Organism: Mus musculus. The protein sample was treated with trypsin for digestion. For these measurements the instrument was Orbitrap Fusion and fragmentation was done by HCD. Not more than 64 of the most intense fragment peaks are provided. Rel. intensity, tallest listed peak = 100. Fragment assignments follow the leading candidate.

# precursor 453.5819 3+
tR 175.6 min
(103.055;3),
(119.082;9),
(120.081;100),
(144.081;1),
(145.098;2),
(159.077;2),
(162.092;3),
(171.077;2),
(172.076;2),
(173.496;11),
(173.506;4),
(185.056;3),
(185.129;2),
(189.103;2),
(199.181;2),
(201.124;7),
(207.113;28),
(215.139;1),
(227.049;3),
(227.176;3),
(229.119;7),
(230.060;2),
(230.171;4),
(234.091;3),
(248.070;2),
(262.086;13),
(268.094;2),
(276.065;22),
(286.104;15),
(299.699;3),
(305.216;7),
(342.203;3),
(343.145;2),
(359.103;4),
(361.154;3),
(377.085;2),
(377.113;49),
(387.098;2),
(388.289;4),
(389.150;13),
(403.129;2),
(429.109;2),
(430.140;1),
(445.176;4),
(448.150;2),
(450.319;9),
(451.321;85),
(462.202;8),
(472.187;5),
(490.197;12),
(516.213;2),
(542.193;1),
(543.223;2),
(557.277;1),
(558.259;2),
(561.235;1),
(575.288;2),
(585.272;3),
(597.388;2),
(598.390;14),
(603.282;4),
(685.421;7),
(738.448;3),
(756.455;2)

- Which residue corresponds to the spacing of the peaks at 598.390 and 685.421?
  Observed 87.031, residue mass 87.032, matched to serine (S).

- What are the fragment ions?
  451.321 is y1 +K[+304.2071] | 598.390 is y2 +F | 299.699 is y2^2 | 685.421 is y3 +S | 756.455 is y4 +A | 262.086 is b2 +TC[+57.0215] | 377.113 is b3 +D | 490.197 is b4 +L | 603.282 is b5 +L | 738.448 is y4-18 | 359.103 is b3-18 | 472.187 is b4-18 | 585.272 is b5-18 | 234.091 is a2 | 462.202 is a4 | 575.288 is a5 | 159.077 is AS internal | 185.129 is LA internal | 199.181 is LL-28 internal | 201.124 is DL-28 internal | 227.176 is LL internal | 229.119 is DL internal | 248.070 is C[+57.0215]D-28 internal | 276.065 is C[+57.0215]D internal | 342.203 is DLL internal | 389.150 is C[+57.0215]DL internal | 120.081 is imm F | 305.216 is cleaved tag

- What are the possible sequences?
  TC[+57.0215]DLLASFK[+304.2071] [very high, 99%]

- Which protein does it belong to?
  Serpin B6 (Serpinb6, Q60854), residues 101 to 109 (other genes whose proteins hold it: 1).